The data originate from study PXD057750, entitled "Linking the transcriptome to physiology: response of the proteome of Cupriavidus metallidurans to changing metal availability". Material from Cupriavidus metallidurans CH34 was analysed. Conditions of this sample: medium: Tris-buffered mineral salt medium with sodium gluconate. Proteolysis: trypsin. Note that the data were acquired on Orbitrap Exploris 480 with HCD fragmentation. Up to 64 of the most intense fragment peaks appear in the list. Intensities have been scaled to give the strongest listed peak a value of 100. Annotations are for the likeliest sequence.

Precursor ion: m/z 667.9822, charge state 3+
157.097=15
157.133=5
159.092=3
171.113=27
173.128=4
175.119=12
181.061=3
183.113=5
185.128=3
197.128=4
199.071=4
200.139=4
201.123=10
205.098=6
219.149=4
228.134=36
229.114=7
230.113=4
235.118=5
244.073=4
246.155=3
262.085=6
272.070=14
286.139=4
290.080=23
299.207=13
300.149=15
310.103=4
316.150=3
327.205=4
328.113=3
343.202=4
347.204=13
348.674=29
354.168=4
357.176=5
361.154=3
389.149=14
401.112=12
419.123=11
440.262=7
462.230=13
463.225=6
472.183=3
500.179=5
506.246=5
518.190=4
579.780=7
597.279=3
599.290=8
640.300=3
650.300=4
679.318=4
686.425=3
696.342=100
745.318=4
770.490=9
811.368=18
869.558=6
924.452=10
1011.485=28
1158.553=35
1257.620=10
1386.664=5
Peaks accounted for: 157.097 [GV internal] | 171.113 [b2] | 173.128 [SL-CO internal] | 175.119 [y1] | 183.113 [SL-H2O internal] | 200.139 [a3] | 201.123 [SL internal] | 228.134 [b3] | 235.118 [PH internal] | 246.155 [y2] | 262.085 [EC(cam)-CO internal] | 272.070 [EC(cam)-H2O internal] | 286.139 [GVE internal] | 290.080 [EC(cam) internal] | 299.207 [a4] | 300.149 [y5 2+] | 316.150 [SLD internal] | 327.205 [b4] | 347.204 [y3] | 348.674 [y6 2+] | 357.176 [AGVE internal] | 389.149 [VEC(cam) internal] | 401.112 [EC(cam)E-H2O internal] | 419.123 [EC(cam)E internal] | 462.230 [y4] | 506.246 [y9 2+] | 518.190 [VEC(cam)E internal] | 579.780 [y10 2+] | 599.290 [y5] | 679.318 [y6-NH3] | 696.342 [y6] | 745.318 [b7] | 811.368 [y7] | 924.452 [y8] | 1011.485 [y9] | 1158.553 [y10] | 1257.620 [y11] | 1386.664 [y12]
Candidate peptides: {"VAGVEC(cam)EVFSLDPHDTAR": "confident"}
Mods: carbamidomethylation on C6
Formula: C85H132N24O30S
Error: -0.7 ppm
Matched intensity: 83%
Protein match: Anti-sigma factor, negative regulator of sigma24 activity (rseB, Q1LKM6)
Neutral mass: 2000.925 Da
Order taken from the database: V1-A2, E5-C6